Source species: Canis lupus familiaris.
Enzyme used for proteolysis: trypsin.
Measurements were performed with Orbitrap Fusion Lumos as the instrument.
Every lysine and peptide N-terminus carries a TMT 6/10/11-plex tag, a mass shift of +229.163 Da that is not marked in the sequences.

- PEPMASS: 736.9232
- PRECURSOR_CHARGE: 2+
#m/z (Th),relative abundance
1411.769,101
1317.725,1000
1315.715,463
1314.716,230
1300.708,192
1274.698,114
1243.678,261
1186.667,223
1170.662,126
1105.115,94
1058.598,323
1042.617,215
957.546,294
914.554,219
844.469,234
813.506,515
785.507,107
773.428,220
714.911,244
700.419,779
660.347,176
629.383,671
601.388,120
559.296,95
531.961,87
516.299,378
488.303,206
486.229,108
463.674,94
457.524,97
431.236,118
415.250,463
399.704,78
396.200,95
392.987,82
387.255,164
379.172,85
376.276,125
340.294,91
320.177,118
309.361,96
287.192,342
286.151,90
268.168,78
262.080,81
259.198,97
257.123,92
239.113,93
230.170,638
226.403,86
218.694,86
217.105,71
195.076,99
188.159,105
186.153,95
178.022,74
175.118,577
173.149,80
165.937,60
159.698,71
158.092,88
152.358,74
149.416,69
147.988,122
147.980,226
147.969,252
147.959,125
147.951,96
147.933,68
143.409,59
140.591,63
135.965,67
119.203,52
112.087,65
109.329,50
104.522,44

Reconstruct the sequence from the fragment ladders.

Precursor (2+) at m/z 736.9232: neutral mass 1471.832 Da.

y series | from C-terminus | start H2O + H+ (19.018):
y1 175.118: +156.100 = R
y3 431.236: +256.118 = possibly Q + Q
y4 559.296: +128.060 = Q
y5 660.347: +101.051 = T
y6 773.428: +113.081 = L/I
y7 844.469: +71.041 = A
y8 957.546: +113.077 = L/I
y9 1058.598: +101.052 = T
y10 1186.667: +128.069 = Q
Delta mass, final y ion to intact peptide (MH+): 286.17 = G with the terminal +229.16

b series, reading in from the N-terminus, initial value a proton (1.007):
b1 287.192: +286.185 = G with the terminal +229.16
b2 415.250: +128.058 = Q
b3 516.299: +101.049 = T
b4 629.383: +113.084 = L/I
b5 700.419: +71.036 = A
b6 813.506: +113.087 = L/I
b7 914.554: +101.048 = T
b8 1042.617: +128.063 = Q
b9 1170.662: +128.045 = Q
The whole peptide (MH+ - H2O) lies 284.17 above the last b ion, matching possibly Q + R (order not shown)

b 1170.662 plus y 175.118 differs from the neutral mass plus two protons by 128.07 = Q

The peptide assignment is GQTLALTQQQR, for which the calculated mass is 1471.831 Da. The steps do not tell L from I, so the letters chosen there are not shown by the ladders.

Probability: 0.99
Marked peaks:
y(1)+ 175.118
y(3)+ 431.236
y(4)+ 559.296
y(5)+ 660.347
y(6)+ 773.428
y(7)+ 844.469
y(8)+ 957.546
y(9)+ 1058.598
y(10)+ 1186.667
b(1)+ 287.192
b(2)+ 415.250
b(3)+ 516.299
b(4)+ 629.383
b(5)+ 700.419
b(6)+ 813.506
b(7)+ 914.554
b(8)+ 1042.617
b(9)+ 1170.662
y(1)-NH3+ 158.092
y(2)-NH3+ 286.151
a(1)+ 259.198
a(2)+ 387.255
a(3)+ 488.303
a(4)+ 601.388
a(6)+ 785.507
int. QQ 257.123
int. TQQQ 486.229
imm. R-NH3 112.087
cleaved tag 230.170